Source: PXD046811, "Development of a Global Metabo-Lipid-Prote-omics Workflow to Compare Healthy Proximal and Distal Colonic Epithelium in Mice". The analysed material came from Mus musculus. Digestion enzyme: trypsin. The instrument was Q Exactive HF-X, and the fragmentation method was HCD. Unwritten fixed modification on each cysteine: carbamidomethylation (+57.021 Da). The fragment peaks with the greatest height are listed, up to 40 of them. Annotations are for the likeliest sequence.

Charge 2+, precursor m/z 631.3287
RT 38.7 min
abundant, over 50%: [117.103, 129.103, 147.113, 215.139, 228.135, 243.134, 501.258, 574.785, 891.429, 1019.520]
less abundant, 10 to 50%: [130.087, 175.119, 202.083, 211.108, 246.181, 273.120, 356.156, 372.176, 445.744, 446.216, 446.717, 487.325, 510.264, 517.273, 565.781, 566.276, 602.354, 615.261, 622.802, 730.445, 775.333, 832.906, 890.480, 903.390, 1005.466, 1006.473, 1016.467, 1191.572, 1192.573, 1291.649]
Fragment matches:
y1	147.113
y2	246.181
y5	487.325
y6	602.354
y7	730.445
y8	890.480
y8++	445.744
y9	1019.520
y9++	510.264
y10++	574.785
b2	243.134
b3	372.176
b6	775.333
b8	903.390
b9	1016.467
y1-H2O	129.103
y1-NH3	130.087
y9-H2O++	501.258
y10-H2O++	565.781
y10-NH3++	566.276
a2	215.139
Leading candidate: LEECKDAGLVK [0.99]
Mods: only the fixed ones
Calculated mass: 1260.6384 Da
Precursor error: +3.5 ppm
Explained intensity: 59%
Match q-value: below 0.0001
Neutral mass: 1260.643 Da
Stretches of unproven order: A7-G8